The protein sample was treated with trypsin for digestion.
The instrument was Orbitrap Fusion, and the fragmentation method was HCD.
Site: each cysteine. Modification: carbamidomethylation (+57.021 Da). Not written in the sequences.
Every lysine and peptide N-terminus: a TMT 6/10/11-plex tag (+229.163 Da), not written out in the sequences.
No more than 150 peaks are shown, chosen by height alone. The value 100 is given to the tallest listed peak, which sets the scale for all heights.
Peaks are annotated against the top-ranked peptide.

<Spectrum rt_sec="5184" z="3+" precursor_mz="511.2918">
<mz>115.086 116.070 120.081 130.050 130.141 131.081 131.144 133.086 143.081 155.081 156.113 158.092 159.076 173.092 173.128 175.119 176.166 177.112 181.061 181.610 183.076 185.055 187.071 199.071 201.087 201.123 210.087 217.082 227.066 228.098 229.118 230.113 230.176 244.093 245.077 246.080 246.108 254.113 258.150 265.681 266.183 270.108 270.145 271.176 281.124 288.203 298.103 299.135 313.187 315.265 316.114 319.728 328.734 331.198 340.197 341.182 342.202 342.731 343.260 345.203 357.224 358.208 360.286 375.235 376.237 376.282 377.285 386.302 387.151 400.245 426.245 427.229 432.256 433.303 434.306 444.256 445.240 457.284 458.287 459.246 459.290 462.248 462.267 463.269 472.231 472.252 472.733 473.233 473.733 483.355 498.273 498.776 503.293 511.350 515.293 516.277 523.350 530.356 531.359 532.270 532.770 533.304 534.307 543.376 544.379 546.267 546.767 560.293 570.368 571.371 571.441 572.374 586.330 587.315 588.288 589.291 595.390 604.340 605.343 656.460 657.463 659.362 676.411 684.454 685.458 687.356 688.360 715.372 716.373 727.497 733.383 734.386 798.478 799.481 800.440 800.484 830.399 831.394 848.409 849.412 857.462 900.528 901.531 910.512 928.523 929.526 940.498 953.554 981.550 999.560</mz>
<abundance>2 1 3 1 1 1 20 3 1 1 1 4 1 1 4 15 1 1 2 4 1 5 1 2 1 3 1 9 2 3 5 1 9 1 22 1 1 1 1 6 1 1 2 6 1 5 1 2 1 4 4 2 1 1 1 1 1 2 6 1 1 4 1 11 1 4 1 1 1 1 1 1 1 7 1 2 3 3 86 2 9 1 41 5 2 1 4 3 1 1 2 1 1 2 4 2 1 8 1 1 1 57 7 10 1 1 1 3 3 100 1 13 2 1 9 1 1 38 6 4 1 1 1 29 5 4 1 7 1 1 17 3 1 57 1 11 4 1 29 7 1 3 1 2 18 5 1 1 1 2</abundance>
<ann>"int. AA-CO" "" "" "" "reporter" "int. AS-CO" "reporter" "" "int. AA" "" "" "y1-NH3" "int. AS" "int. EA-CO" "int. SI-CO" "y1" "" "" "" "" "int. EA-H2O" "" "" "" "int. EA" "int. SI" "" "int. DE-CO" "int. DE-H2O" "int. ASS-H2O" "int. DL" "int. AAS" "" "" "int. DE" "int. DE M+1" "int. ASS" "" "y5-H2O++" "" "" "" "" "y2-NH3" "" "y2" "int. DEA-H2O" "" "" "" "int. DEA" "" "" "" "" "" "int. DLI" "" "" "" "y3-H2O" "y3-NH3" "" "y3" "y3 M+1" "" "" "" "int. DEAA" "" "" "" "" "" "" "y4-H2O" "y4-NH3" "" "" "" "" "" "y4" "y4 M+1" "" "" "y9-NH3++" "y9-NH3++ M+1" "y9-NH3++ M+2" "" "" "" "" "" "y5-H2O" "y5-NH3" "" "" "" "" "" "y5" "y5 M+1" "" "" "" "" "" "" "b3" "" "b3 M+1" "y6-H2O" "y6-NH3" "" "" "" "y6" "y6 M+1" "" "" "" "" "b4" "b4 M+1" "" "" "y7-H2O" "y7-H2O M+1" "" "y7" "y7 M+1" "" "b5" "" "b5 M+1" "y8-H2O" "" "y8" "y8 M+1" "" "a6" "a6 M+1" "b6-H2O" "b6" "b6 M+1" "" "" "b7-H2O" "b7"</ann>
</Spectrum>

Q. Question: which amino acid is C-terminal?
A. R (arginine).

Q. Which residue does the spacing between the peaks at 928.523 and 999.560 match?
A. Measured gap 71.037 versus residue mass 71.037: a match to alanine (A).

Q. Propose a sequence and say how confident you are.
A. IDLIDEAASSIR
How sure: 0.99
Other possibilities: n/a

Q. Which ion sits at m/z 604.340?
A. m/z 604.340 represents y6, namely the last 6 residues (AASSIR), charge 1+.